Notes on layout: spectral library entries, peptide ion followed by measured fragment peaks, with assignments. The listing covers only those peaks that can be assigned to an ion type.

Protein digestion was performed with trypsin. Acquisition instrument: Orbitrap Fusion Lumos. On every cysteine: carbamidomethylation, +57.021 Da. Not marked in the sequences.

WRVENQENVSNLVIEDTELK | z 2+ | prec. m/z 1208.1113
'129.102' '18' [y1-H2O], '130.086' '11' [y1-NH3], '147.112' '28' [y1], '231.097' '13' [TE internal], '260.196' '54' [y2], '326.160' '13' [b2-NH3], '328.113' '19' [EDT-H2O internal], '343.183' '14' [b2],
'346.124' '14' [EDT internal], '371.229' '16' [y3-H2O], '389.238' '13' [y3], '490.286' '42' [y4], '571.300' '19' [b4], '605.314' '29' [y5], '669.813' '11' [b11-H2O^2], '716.345' '12' [y6-H2O],
'734.354' '30' [y6], '813.393' '13' [b6], '847.440' '31' [y7], '914.441' '10' [a7], '942.440' '26' [b7], '946.505' '12' [y8], '1056.484' '37' [b8], '1127.556' '38' [a9],
'1155.550' '55' [b9], '1224.577' '10' [b10-H2O], '1242.590' '13' [b10], '1339.606' '27' [b11-NH3], '1356.632' '20' [b11], '1441.710' '30' [a12], '1451.694' '15' [b12-H2O], '1469.710' '100' [b12],
'1540.792' '18' [a13], '1568.779' '46' [b13]
Est. probability: 99%

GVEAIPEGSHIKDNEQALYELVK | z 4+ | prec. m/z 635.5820
'102.055' '2' [imm. E], '129.102' '37' [a2], '147.113' '4' [y1], '157.097' '10' [b2], '173.092' '3' [EA-CO internal], '183.076' '3' [EA-H2O internal], '199.107' '3' [PE-CO internal], '201.087' '9' [EA internal],
'227.102' '3' [PE internal], '246.181' '3' [y2], '286.140' '3' [b3], '357.176' '3' [b4], '359.265' '2' [y3], '508.214' '3' [PEGSH internal], '621.299' '5' [PEGSHI internal], '651.372' '6' [y5],
'764.457' '5' [y6], '835.493' '7' [y7], '850.460' '2' [y14^2], '1449.753' '5' [y12], '1843.952' '8' [y16], '1955.963' '3' [y17-NH3], '1972.995' '6' [y17], '2053.026' '9' [y18-NH3],
'2070.047' '100' [y18], '2183.124' '3' [y19]
Est. probability: 99%

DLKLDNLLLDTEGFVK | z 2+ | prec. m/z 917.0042
'120.081' '18' [imm. F], '129.102' '100' [y1-H2O], '130.086' '6' [y1-NH3], '147.113' '12' [y1], '201.123' '16' [a2], '229.117' '5' [b2], '242.186' '5' [LK internal], '246.181' '11' [y2],
'339.202' '5' [b3-H2O], '343.161' '11' [LDN internal], '357.212' '11' [b3], '393.249' '5' [y3], '403.146' '4' [DTEG internal], '450.270' '24' [y4], '452.288' '12' [b4-H2O], '456.242' '9' [LDNL internal],
'470.297' '24' [b4], '567.312' '6' [b5-H2O], '579.310' '7' [y5], '585.323' '13' [b5], '680.360' '26' [y6], '795.394' '26' [y7], '812.447' '6' [b7], '908.473' '37' [y8],
'925.535' '5' [b8], '1021.556' '36' [y9], '1134.641' '13' [y10], '1248.679' '14' [y11], '1363.704' '22' [y12], '1476.793' '17' [y13], '1604.898' '11' [y14], '1717.960' '5' [y15],
'1832.992' '12' [parent]
Est. probability: 99%

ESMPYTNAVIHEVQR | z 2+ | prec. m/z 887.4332
'104.053' '16' [imm. M], '136.075' '4' [imm. Y], '175.119' '10' [y1], '189.086' '4' [a2], '199.071' '16' [b2-H2O], '216.097' '4' [TN internal], '217.081' '12' [b2], '233.128' '31' [PY-CO internal],
'261.123' '14' [PY internal], '287.134' '5' [TNA internal], '303.177' '7' [y2], '330.112' '9' [b3-H2O], '344.160' '9' [PYT-H2O internal], '362.171' '13' [PYT internal], '392.164' '4' [MPY internal], '402.244' '15' [y3],
'476.213' '6' [PYTN internal], '531.292' '14' [y4], '547.251' '14' [PYTNA internal], '583.814' '8' [y10^2], '646.314' '6' [PYTNAV internal], '651.323' '5' [y5-NH3], '668.346' '52' [y5], '779.391' '4' [y13^2],
'781.429' '61' [y6], '880.496' '49' [y7], '951.530' '30' [y8], '1048.553' '4' [y9-NH3], '1065.576' '47' [y9], '1148.603' '6' [y10-H2O], '1166.619' '51' [y10], '1329.693' '37' [y11],
'1408.719' '13' [y12-H2O], '1426.739' '100' [y12]
Est. probability: 99%